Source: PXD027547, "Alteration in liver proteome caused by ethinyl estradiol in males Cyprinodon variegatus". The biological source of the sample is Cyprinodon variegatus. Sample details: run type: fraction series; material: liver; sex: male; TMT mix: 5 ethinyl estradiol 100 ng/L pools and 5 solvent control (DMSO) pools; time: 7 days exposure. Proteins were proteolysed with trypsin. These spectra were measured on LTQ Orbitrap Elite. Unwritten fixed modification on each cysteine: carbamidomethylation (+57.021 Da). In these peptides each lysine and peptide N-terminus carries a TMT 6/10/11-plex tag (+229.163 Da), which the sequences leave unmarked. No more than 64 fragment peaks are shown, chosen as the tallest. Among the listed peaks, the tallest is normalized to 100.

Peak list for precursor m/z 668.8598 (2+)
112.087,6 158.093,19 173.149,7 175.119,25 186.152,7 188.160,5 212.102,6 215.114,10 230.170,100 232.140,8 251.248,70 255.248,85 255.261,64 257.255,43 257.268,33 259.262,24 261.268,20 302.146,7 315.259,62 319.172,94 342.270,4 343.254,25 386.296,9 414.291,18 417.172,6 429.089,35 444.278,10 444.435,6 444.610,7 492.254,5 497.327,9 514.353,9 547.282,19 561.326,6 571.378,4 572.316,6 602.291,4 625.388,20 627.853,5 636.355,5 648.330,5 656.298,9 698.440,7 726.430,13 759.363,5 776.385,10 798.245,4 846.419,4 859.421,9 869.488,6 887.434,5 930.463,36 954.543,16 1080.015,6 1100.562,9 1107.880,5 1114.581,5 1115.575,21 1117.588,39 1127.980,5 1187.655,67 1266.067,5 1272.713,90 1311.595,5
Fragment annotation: 230.170 [intact tag], 319.172 [y3], 315.259 [a1], 930.463 [y9-CH4SO], 343.254 [b1], 175.119 [y1], 625.388 [b4-CH4SO], 547.282 [y5], 158.093 [y1-NH3], 414.291 [b2], 954.543 [b7-CH4SO], 726.430 [b5-CH4SO], 776.385 [y7], 215.114 [y2-NH3], 859.421 [y8-CH4SO], 497.327 [b3-CH4SO], 386.296 [a2], 232.140 [y2], 302.146 [y3-NH3], 112.087 [R-NH3 immonium], 561.326 [b3], 417.172 [y4-NH3], 759.363 [y7-NH3], 648.330 [y6]
Ranking:
- IAM[Oxidation]QTLDSGR - confident, 99%
Chemical formula: C52[13C]4H98N15[15N]O19S
Precursor error: +2.3 ppm
Matched intensity: 41%
Bond coverage: 8 of 9
Order not shown by the fragments: L6-D7